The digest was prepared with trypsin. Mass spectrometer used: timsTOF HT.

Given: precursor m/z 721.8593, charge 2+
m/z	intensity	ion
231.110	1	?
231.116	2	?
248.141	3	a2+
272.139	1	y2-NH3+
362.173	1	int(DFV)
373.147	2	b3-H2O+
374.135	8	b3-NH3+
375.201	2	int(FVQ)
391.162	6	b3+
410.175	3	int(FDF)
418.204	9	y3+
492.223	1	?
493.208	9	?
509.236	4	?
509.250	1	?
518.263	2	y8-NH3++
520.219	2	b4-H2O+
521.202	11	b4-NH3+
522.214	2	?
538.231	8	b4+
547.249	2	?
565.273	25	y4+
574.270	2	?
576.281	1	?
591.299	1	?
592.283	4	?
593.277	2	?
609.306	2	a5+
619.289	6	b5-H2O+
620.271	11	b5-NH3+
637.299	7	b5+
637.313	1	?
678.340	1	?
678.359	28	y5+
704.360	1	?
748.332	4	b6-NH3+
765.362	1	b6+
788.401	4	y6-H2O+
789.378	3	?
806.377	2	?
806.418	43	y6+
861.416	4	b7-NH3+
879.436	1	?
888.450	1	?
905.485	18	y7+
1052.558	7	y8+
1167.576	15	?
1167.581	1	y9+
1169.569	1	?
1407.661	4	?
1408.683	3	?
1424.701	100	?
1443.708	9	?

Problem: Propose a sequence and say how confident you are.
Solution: QFDFVQLFENR
ID confidence: 99%